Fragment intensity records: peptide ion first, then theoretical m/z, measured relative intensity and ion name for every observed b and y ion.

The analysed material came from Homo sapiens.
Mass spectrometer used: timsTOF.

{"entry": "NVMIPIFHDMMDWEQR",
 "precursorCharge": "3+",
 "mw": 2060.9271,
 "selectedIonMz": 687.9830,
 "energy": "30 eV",
 "ions": [[345.1591, 90, "b3"], [458.2432, 21, "b4"], [618.2994, 48, "y4"], [624.2502, 23, "y9^2+"], [697.7844, 48, "y10^2+"], [802.8528, 57, "y12^2+"], [859.3949, 49, "y13^2+"], [864.3669, 25, "y6"], [924.9152, 100, "y14^2+"], [944.4150, 55, "b15^2+"], [995.4073, 13, "y7"], [1110.4343, 26, "y8"], [1247.4932, 16, "y9"]]}

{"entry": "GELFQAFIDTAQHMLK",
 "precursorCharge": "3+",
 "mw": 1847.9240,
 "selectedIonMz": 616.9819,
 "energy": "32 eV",
 "ions": [[300.1554, 96, "b3"], [391.2374, 48, "y3"], [528.2963, 80, "y4"], [575.2824, 86, "b5"], [602.3132, 84, "y10^2+"], [646.3195, 40, "b6"], [701.8610, 84, "y12^2+"], [775.3952, 97, "y13^2+"], [828.4396, 39, "y7"], [943.4666, 100, "y8"]]}

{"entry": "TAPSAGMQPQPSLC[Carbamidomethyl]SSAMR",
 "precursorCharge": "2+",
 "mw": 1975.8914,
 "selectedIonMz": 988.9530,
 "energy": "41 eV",
 "ions": [[485.2354, 30, "b6"], [616.2759, 70, "b7"], [744.3345, 70, "b8"], [969.4459, 23, "b10"], [1008.4601, 100, "y9"], [1153.5306, 61, "b12"], [1233.5714, 52, "y11"], [1361.6300, 58, "y12"]]}

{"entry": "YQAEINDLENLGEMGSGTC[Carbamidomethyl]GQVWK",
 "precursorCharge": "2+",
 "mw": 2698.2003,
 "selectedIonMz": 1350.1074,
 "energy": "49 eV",
 "ions": [[292.1292, 82, "b2"], [333.1921, 100, "y2"], [432.2605, 99, "y3"], [492.2089, 38, "b4"], [605.2930, 43, "b5"], [935.4404, 44, "y8"], [947.4469, 39, "b8"], [1079.4939, 30, "y10"], [1190.5323, 38, "b10"], [1303.6165, 39, "b11"], [1339.5769, 74, "y12"], [1360.6379, 21, "b12"], [1509.6825, 66, "y14"], [1623.7253, 24, "y15"]]}

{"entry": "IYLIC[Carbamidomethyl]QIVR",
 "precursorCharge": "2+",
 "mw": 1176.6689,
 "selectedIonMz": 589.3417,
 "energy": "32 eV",
 "ions": [[274.1874, 28, "y2"], [277.1547, 36, "b2"], [387.2714, 28, "y3"], [390.2387, 83, "b3"], [515.3300, 23, "y4"], [675.3607, 100, "y5"], [788.4447, 67, "y6"], [901.5288, 23, "y7"], [1064.5922, 28, "y8"]]}

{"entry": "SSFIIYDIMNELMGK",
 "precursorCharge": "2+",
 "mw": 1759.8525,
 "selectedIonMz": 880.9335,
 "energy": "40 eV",
 "ions": [[322.1397, 45, "b3"], [335.1747, 34, "y3"], [435.2238, 54, "b4"], [448.2588, 33, "y4"], [548.3079, 32, "b5"], [577.3014, 38, "y5"], [691.3444, 54, "y6"], [711.3712, 39, "b6"], [822.3848, 63, "y7"], [826.3981, 80, "b7"], [935.4689, 33, "y8"], [939.4822, 36, "b8"], [1050.4958, 34, "y9"], [1070.5227, 25, "b9"], [1213.5592, 100, "y10"], [1326.6432, 26, "y11"]]}

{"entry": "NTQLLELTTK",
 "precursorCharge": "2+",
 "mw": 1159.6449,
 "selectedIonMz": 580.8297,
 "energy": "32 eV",
 "ions": [[248.1605, 37, "y2"], [344.1565, 24, "b3"], [349.2082, 59, "y3"], [457.2405, 31, "b4"], [462.2922, 25, "y4"], [591.3348, 74, "y5"], [699.3672, 53, "b6"], [704.4189, 71, "y6"], [817.5029, 100, "y7"], [945.5615, 24, "y8"], [1014.5466, 49, "b9"]]}

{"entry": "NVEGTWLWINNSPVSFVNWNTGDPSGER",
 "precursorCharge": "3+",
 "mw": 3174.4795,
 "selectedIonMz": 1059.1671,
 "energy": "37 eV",
 "ions": [[304.1616, 85, "y2"], [343.1612, 67, "b3"], [361.1830, 51, "y3"], [400.1827, 56, "b4"], [501.2303, 27, "b5"], [545.2678, 53, "y5"], [559.7467, 78, "y10^2+"], [616.7682, 56, "y11^2+"], [660.2947, 19, "y6"], [666.3024, 55, "y12^2+"], [687.3097, 51, "b6"], [717.3162, 51, "y7"], [739.8366, 22, "y13^2+"], [800.3937, 50, "b7"], [818.3639, 76, "y8"], [881.4132, 100, "y16^2+"], [924.9292, 67, "y17^2+"], [932.4068, 39, "y9"], [981.9507, 62, "y18^2+"], [986.4730, 54, "b8"], [1038.9722, 92, "y19^2+"], [1095.5142, 57, "y20^2+"], [1099.5571, 53, "b9"], [1118.4861, 43, "y10"], [1188.5538, 73, "y21^2+"], [1213.6000, 17, "b10"], [1232.5291, 62, "y11"], [1245.0958, 47, "y22^2+"], [1327.6429, 33, "b11"], [1331.5974, 76, "y12"], [1414.6750, 25, "b12"], [1417.1700, 26, "y25^2+"], [1478.6659, 40, "y13"], [1481.6914, 51, "y26^2+"], [1565.6979, 28, "y14"]]}